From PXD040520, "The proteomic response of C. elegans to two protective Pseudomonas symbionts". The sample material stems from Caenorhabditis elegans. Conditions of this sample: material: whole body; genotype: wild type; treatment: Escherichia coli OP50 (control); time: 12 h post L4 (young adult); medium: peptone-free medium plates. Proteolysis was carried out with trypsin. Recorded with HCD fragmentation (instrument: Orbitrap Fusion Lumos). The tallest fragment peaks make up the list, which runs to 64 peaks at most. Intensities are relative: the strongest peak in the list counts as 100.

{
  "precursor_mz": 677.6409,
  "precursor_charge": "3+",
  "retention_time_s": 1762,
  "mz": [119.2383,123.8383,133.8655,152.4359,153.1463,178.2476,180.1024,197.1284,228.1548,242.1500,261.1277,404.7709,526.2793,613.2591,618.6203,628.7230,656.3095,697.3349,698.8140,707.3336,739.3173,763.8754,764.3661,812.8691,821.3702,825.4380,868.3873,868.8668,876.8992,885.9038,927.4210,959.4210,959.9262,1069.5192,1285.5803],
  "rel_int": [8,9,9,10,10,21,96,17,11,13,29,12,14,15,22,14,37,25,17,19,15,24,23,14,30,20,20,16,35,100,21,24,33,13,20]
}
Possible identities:
1) LM[Oxidation]EDLQSEEDKGNHQNK (firm, 99%)
Mods: oxidation on M2
Elemental formula: C81H131N25O34S
Monoisotopic mass: 2029.9011 Da
Error: -0.1 ppm
Bonds covered: 10 of 16
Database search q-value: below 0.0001
Protein match: Myosin-4 (unc-54, P02566)
Protein positions: 1015-1031
Protein's organism: Caenorhabditis elegans
Neutral mass: 2029.901 Da
Order taken from the database: S7-E8, E9-D10, G12-N13, H14-K17
Assignments: y(4) (526.2793), y(6) (697.3349), y(7) (825.4380), y(9) (1069.5192), y(11) (1285.5803), y(12)^2 (707.3336), y(13)^2 (763.8754), y(14)^2 (821.3702), y(15)^2 (885.9038), y(16)^2 (959.4210), b(2) (261.1277), y(12)-17^2 (698.8140), y(14)-17^2 (812.8691), y(15)-18^2 (876.8992), y(16)-64^2 (927.4210), b(2)-64 (197.1284), precursor-64^3 (656.3095), internal LQ (242.1500), y(16)^2 13C (959.9262)